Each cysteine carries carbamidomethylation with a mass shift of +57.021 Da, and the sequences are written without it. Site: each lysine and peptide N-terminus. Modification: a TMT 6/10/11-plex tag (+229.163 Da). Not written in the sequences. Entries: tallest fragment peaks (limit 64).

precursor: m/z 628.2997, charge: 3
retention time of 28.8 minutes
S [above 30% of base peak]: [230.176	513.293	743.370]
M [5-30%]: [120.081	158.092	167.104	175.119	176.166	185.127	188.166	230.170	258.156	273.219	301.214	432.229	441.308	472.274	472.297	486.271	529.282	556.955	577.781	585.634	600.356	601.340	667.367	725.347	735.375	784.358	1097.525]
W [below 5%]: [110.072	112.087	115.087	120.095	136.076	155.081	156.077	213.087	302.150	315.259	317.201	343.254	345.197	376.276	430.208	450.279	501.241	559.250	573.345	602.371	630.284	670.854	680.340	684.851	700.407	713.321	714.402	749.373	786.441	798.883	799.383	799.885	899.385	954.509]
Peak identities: 112.09 [imm(R-17)] | 158.09 [y1-17] | 175.12 [y1] | 230.17 [whole tag] | 258.16 [y2-64] | 315.26 [a1] | 343.25 [b1] | 472.30 [b2] | 486.27 [b6^2] | 501.24 [y4-64] | 573.35 [a3] | 601.34 [b3] | 630.28 [y5-64] | 700.41 [b4] | 954.51 [b6-17]
Assignment: IEEVRDAM[+15.9949]ENEM[+15.9949]R (confidence 0.90)
PTMs: oxidation on M8 and oxidation on M12 | Formula: C72[13C]4H128N21[15N]O29S2 | Share of listed intensity explained: 19% | Source protein: MICOS complex subunit MIC60 (IMMT, Q16891) | Position in protein: 468-480 | Neutral mass: 1881.877 Da | Order taken from the database: R5-D6, A7-M12

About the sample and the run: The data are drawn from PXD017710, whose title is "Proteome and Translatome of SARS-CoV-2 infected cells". In terms of species, the sample is from Homo sapiens. Conditions of this sample: run type: fraction series; material: cells; fraction: 2. Proteins were proteolysed with trypsin. Instrument: Q Exactive HF (fragmentation by HCD).